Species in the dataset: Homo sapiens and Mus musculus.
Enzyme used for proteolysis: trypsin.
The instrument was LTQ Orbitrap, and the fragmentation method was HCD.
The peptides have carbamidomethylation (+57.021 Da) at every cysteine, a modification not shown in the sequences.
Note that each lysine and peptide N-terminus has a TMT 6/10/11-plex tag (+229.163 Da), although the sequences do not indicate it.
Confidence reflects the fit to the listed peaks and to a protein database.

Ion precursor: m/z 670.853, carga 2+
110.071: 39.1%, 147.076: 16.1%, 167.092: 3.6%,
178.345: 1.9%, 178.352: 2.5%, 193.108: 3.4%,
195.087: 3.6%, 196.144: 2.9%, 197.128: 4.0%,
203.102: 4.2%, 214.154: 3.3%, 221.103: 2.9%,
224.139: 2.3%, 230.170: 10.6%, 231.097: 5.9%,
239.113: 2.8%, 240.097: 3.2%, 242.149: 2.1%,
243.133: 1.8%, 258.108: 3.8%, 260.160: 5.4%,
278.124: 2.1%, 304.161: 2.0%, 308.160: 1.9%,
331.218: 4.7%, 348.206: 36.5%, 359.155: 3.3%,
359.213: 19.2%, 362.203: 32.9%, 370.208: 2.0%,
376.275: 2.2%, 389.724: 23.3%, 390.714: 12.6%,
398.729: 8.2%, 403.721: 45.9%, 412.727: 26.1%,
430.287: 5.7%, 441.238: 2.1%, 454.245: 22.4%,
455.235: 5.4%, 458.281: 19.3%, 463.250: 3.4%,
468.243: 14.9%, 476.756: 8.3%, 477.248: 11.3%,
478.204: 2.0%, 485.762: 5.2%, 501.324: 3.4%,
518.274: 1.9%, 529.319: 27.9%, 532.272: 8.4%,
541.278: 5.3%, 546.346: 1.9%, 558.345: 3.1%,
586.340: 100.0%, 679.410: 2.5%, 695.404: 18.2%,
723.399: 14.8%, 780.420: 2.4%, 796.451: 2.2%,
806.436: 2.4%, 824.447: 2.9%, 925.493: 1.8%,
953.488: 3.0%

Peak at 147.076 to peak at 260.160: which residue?
They sit 113.084 apart, and that matches leucine or isoleucine (L/I) (residue mass 113.084).

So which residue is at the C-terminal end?
Glutamine, written Q.

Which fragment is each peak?
- y1, 147.076
- y2, 260.160
- b1, 359.213
- b2, 458.281
- b3, 529.319
- b4, 586.340
- b5, 723.399
- b5++, 362.203
- b6, 824.447
- b6++, 412.727
- b7, 953.488
- b7++, 477.248
- b8++, 541.278
- y2-H2O, 242.149
- y2-NH3, 243.133
- y3-H2O, 370.208
- b6-H2O, 806.436
- b6-H2O++, 403.721
- b7-H2O++, 468.243
- b8-H2O++, 532.272
- a1, 331.218
- a2, 430.287
- a3, 501.324
- a4, 558.345
- a5, 695.404
- a6, 796.451
- a7, 925.493
- internal-GH-CO, 167.092
- internal-GH, 195.087
- internal-TE-CO, 203.102
- internal-HT-H2O, 221.103
- internal-TE, 231.097
- internal-HT, 239.113
- internal-EQ-H2O, 240.097
- internal-EQ, 258.108
- internal-TEQ, 359.155
- immonium H, 110.071
- intact tag, 230.170

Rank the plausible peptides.
EVAGHTEQLQ
How sure: 0.99

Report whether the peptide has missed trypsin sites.
None present.